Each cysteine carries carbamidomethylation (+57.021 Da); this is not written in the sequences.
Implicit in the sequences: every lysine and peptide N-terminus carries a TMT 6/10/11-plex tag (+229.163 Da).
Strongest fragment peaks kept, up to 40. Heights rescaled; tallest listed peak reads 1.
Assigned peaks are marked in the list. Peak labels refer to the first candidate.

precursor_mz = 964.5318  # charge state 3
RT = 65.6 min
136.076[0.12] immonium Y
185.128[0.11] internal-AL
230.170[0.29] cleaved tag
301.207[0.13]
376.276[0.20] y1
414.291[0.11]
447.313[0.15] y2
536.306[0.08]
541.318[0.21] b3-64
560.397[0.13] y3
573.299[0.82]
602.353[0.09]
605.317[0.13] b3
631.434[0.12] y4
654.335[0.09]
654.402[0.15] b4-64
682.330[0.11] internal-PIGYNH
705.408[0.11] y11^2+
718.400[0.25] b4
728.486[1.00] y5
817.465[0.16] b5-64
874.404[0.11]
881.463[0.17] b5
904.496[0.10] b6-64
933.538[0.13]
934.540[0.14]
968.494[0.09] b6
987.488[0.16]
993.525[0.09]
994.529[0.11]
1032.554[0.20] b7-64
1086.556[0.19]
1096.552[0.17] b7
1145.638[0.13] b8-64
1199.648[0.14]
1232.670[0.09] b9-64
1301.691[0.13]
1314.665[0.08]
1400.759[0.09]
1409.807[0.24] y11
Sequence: M[Oxidation]LDLYSQISSVPIGYNHPALAK
Confidence: confident, 99%
Alternatives: none
Modified residues: oxidation on M1
Chemical formula: C126[13C]8H213N29[15N]2O37S
Calculated monoisotopic mass: 2890.5668 Da
Explained intensity: 62%
Cleavages seen: 11 of 21
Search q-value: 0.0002
Protein match: 4-aminobutyrate aminotransferase, mitochondrial (Abat, P61922)
Location: 93-114
Neutral mass: 2890.574 Da
Residues whose order the peaks leave open: M1-D3, I8-V11, P12-H17

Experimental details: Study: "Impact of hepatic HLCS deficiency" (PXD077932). Source organism: Mus musculus. Recorded for this sample: run type: fraction series; material: liver; genotype: Hlcs floxed; time: 24 h fasted; tmt mix: eGFP-injected control and iCre-injected Hlcs liver knockout; fraction: 12. Proteolysis: trypsin. Acquisition details: instrument Orbitrap Fusion Lumos, fragmentation HCD.